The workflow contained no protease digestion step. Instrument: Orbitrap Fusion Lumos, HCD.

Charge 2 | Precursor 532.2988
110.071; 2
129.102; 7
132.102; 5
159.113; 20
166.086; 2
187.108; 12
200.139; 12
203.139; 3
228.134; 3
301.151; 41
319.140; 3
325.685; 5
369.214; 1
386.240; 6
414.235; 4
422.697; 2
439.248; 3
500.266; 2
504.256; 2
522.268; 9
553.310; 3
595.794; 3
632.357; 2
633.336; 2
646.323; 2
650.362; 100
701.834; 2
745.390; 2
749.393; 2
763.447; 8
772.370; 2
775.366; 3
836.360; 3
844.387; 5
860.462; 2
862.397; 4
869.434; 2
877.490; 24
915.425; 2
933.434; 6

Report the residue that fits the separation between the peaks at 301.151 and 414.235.
It works out to 113.084, which fits leucine or isoleucine (L/I) (residue mass 113.084).

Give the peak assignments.
650.362 y5; 301.151 b3; 877.490 y7; 159.113 a2; 200.139 internal NI-28; 187.108 b2; 763.447 y6; 129.102 y1-18; 386.240 a4; 325.685 y5(2+); 414.235 b4; 439.248 y7(2+); 228.134 internal NI; 553.310 y4; 633.336 y5-17; 860.462 y7-17; 504.256 internal PYSR; 632.357 y5-18

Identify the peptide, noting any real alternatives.
SVNIPYSRK (0.99)
Another precursor seems to contribute: KLM(ox)EQESAL (2+, m/z 532.77): 132.102 y1; 203.139 y2; 646.323 b5; 775.366 b6; 862.397 b7; 933.434 b8